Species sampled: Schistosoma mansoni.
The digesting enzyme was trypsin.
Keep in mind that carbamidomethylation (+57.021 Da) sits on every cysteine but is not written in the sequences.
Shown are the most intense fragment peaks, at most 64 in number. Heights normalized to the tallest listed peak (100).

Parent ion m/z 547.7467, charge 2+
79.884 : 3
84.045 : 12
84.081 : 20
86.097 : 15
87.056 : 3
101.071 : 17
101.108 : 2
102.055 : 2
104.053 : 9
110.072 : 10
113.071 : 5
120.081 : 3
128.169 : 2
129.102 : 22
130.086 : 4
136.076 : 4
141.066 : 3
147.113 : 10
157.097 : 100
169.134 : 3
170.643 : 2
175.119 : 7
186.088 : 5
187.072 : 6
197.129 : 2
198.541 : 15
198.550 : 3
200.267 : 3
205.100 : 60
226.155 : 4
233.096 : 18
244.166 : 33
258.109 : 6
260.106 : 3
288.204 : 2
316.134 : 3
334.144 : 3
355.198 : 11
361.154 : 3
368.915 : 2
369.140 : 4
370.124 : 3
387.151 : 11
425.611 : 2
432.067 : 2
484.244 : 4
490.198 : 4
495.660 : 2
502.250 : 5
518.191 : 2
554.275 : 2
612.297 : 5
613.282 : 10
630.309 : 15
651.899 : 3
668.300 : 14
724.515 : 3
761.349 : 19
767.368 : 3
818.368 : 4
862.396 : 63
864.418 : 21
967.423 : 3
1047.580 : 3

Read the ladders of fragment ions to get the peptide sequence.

The precursor sits at m/z 547.7467 with charge 2+, so the neutral mass is 1093.479 Da.

Series: y; read from: C-terminus; start: water plus a proton (19.018):
y1 147.113: +128.095 = K
y2 244.166: +97.053 = P
y4 502.250: +258.084 = tentatively E + E
y5 630.309: +128.059 = Q
y6 761.349: +131.040 = M
y7 862.396: +101.047 = T
How far from the last y ion to MH+? 232.09 = tentatively M + T, order unknown

b series, N-terminal residue first, counted from a proton (1.007):
b2 233.096: +232.089 = tentatively M + T, order unknown
b3 334.144: +101.048 = T

The steps fix [232.089]TMQ[258.084]PK, where a mass stands for residues that they leave open.

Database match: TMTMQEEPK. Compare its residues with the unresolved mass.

The gap of 232.089 is TM, calculated 232.088.
The gap of 258.084 is EE, calculated 258.085.
The peptide's calculated mass is 1093.478 Da.

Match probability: 99%
Explained peaks:
* 147.113 = y1+
* 244.166 = y2+
* 502.250 = y4+
* 630.309 = y5+
* 761.349 = y6+
* 862.396 = y7+
* 233.096 = b2+
* 334.144 = b3+
* 129.102 = y1-H2O+
* 130.086 = y1-NH3+
* 226.155 = y2-H2O+
* 355.198 = y3-H2O+
* 484.244 = y4-H2O+
* 612.297 = y5-H2O+
* 613.282 = y5-NH3+
* 316.134 = b3-H2O+
* 205.100 = a2+
* 258.109 = internal QE
* 260.106 = internal MQ
* 361.154 = internal TMQ
* 369.140 = internal QEE-H2O
* 387.151 = internal QEE
* 490.198 = internal TMQE
* 518.191 = internal MQEE
* 84.045 = imm E-H2O
* 84.081 = imm K-NH3
* 101.071 = imm Q
* 101.108 = imm K
* 102.055 = imm E
* 104.053 = imm M